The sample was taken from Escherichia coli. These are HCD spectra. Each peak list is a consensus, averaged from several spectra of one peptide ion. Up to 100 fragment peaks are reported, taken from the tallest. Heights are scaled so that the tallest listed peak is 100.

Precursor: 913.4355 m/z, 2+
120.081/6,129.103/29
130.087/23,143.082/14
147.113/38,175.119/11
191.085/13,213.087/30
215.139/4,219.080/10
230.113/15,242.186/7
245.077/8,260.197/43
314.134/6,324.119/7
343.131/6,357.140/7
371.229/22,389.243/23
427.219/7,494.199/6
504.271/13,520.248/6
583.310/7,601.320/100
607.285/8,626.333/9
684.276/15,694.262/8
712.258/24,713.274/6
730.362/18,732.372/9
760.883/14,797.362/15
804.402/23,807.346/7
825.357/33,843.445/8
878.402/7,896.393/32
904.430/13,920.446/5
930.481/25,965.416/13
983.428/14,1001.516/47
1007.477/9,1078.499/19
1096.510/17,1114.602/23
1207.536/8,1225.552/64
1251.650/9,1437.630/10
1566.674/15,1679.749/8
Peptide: SMSGPDHLASIEPDELK (confidence 99%)
Mods: none
Monoisotopic mass: 1824.8564 Da
Explained intensity: 84%
Bonds covered: 14 of 16
Residues whose order the peaks leave open: S1-M2, P5-D6
Matched peaks: 601.320: y5, 1225.552: b12, 1001.516: y9, 260.197: y2, 147.113: y1, 825.357: b8, 896.393: b9, 213.087: int PD, 129.103: y1-H2O, 930.481: y8, 1114.602: y10, 130.087: y1-NH3, 804.402: y15 2+, 389.243: y3, 371.229: y3-H2O, 1078.499: b11-H2O, 730.362: y6, 1096.510: b11, 1566.674: b15, 797.362: a8, 760.883: y14 2+, 983.428: b10, 191.085: a2, 904.430: precursor-H2O 2+, 504.271: y4, 965.416: b10-H2O, 1437.630: b14, 219.080: b2, 626.333: y11 2+, 1251.650: y11, 732.372: y13 2+, 1207.536: b12-H2O, 694.262: b7-H2O, 1679.749: b16, 843.445: y7, 245.077: int DE, 357.140: int SGPD, 583.310: y5-H2O, 807.346: b8-H2O, 427.219: int SIEP, 242.186: y2-H2O